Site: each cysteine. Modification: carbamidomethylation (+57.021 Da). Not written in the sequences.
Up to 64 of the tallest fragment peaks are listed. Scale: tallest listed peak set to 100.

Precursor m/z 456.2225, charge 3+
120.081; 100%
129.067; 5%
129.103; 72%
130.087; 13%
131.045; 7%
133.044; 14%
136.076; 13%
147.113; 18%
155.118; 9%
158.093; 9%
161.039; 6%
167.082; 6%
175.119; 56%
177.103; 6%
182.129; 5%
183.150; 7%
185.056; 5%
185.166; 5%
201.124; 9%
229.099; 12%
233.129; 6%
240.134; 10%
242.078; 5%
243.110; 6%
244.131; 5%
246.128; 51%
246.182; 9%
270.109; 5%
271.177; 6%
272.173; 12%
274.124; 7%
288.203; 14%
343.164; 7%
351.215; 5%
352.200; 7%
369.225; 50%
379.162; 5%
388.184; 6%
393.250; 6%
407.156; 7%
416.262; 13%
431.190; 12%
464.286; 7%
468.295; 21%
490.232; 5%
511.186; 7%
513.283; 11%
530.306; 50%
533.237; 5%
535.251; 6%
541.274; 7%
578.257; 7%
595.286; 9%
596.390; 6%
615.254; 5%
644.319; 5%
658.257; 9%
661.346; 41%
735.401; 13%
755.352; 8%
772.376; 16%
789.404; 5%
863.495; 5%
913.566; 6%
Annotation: imm. F (120.081), y1-NH3 (158.093), y1 (175.119), b2-NH3 (270.109), y2-NH3 (271.177), y2 (288.203), int DSGF (407.156), y3 (416.262), b4 (431.190), y4-NH3 (513.283), y4 (530.306), b5 (578.257), y5-NH3 (644.319), y5 (661.346), y6-NH3 (772.376), y6 (789.404)
Top candidate: [Carbamyl]-KDSGFQMNQLR
Reliability: 0.50
Runners-up: another sequence or form (confidence 0.50)

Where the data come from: Species sampled: Homo sapiens. Serum proteomes were profiled longitudinally in mother-infant dyads with HLA-conferred type 1 diabetes susceptibility, where infants were weaned to extensively hydrolyzed or regular infant formula. Maternal samples were taken in pregnancy, at delivery and postpartum, and infant samples from cord blood onward, to study feeding effects, dyad correlations and perinatal and age-related changes. Sample details: material: serum; clinical group: HLA-conferred type 1 diabetes risk; time: time of delivery. Enzyme used for proteolysis: trypsin. Tandem mass spectra were obtained on Q Exactive HF by means of HCD fragmentation.